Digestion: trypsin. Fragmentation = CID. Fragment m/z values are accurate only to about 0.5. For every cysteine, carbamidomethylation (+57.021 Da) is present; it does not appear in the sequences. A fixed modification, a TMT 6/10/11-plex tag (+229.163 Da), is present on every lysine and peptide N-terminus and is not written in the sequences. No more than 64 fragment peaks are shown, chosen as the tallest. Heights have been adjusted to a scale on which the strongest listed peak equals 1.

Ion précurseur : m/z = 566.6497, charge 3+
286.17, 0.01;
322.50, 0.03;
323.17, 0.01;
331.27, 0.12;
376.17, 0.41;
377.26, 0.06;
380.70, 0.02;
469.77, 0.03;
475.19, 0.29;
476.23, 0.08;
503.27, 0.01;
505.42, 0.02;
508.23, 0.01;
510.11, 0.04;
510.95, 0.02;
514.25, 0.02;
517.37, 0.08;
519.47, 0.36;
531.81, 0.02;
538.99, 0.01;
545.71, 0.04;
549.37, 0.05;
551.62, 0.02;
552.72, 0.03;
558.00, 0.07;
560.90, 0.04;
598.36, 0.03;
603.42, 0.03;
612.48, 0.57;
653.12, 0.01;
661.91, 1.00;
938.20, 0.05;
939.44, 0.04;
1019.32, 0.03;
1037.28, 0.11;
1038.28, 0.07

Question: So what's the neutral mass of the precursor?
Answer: 1696.927 Da, i.e. (m/z − 1.00728) × 3.

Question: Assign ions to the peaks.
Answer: 661.91 = b(9)++ | 612.48 = b(8)++ | 376.17 = y(1)+ | 519.47 = b(7)++ | 475.19 = y(2)+ | 331.27 = y(3)++ | 1037.28 = b(7)+ | 476.23 = y(2)+ isotope | 1038.28 = b(7)+ isotope | 377.26 = y(1)+ isotope | 938.20 = b(6)+ | 510.11 = b(7)-H2O++ | 1019.32 = b(7)-H2O+ | 469.77 = b(6)++

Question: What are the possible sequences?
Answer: LYDMADVWVK
Confidence: high, 99%
Other contenders: none

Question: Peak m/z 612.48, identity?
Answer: m/z 612.48 is due to b(8)++, that is, the first 8 residues (LYDMADVW), charge 2+.

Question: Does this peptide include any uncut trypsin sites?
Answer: No missed cleavages.